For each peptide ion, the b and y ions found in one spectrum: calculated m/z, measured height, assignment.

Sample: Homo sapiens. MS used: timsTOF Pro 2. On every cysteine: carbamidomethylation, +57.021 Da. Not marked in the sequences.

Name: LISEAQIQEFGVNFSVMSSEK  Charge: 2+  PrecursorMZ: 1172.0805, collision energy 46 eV
227.175 21 b2 / 581.260 15 y5 /
642.346 19 b6 / 680.328 57 y6 /
755.430 100 b7 / 1216.621 38 b11

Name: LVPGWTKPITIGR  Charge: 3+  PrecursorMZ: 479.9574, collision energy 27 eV
232.140 17 y2 / 328.708 22 y6++ /
345.224 61 y3 / 392.756 39 y7++ /
443.279 34 y8++ / 446.272 36 y4 /
559.356 44 y5 / 564.830 28 y10++ /
613.356 26 y11++ / 656.409 100 y6 /
784.504 30 y7 / 885.552 24 y8 /
1071.631 7 y9

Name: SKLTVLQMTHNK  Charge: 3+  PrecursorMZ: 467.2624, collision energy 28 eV
261.156 34 y2 / 315.655 41 y5++ /
329.218 56 b3 / 398.215 57 y3 /
430.266 27 b4 / 436.226 60 y7++ /
485.761 100 y8++ / 499.262 50 y4 /
529.334 38 b5 / 536.284 40 y9++ /
630.303 37 y5 / 642.419 8 b6 /
758.361 30 y6 / 871.445 34 y7

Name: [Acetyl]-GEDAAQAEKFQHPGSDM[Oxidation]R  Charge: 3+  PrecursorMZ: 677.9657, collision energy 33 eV
322.154 100 y2 / 344.109 55 b3 /
408.177 67 y7++ / 415.146 36 b4 /
437.181 58 y3 / 581.235 55 y5 /
674.309 16 y11++ / 678.288 57 y6 /
709.828 27 y12++ / 773.857 56 y13++ /
809.376 36 y14++ / 1089.485 13 b10 /
1418.648 33 y12